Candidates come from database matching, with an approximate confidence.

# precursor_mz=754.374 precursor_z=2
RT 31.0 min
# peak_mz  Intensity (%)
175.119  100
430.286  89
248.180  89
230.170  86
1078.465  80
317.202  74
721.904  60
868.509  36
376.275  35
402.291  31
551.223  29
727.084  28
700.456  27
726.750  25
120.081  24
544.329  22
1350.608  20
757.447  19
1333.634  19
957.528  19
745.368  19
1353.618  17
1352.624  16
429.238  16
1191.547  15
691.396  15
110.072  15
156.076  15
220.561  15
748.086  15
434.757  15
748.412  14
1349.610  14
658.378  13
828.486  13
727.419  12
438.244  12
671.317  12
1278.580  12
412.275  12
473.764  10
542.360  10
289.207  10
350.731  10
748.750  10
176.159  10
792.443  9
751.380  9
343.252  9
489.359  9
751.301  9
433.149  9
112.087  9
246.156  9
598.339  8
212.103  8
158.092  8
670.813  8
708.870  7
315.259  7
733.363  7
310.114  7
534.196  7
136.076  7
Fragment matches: 175.119 is y1 +R, 551.223 is y4 +TC(cam)D, 751.301 is y6 +AE, 1078.465 is y9 +PMV, 1191.547 is y10 +L, 317.202 is b1 +(tmt)-S, 430.286 is b2 +L, 658.378 is b4 +PM, 757.447 is b5 +V, 828.486 is b6 +A, 957.528 is b7 +E, 1333.634 is b10 +TC(cam)D, 158.092 is y1-NH3, 433.149 is y3-NH3, 534.196 is y4-NH3, 412.275 is b2-H2O, 289.207 is a1, 402.291 is a2, 745.368 is precursor-H2O^2+, 112.087 is imm. R-NH3, 230.170 is intact tag
Best match: (tmt)-SLPMVAETC(cam)DR
ID confidence: confident
Theoretical neutral mass: 1506.7373 Da
Share of listed intensity explained: 48%
Bonds covered: 7 of 10
Source protein: ABC transporter domain-containing protein (DQK91_05370, A0A6P1ZLV0)
Position in protein: 210-220
Species: Oceanidesulfovibrio marinus
Neutral mass: 1506.733 Da
Cleavage: one end was not made by the enzyme
Stretches of unproven order: P3-M4, T8-D10

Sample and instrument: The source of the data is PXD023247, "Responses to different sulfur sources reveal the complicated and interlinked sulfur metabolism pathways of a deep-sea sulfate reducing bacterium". In terms of species, the sample is from Oceanidesulfovibrio marinus. Experimental condition: run type: fraction series; strain: CS1; material: cells. Digest: trypsin. Spectra were acquired by HCD fragmentation; the instrument was Q Exactive Plus.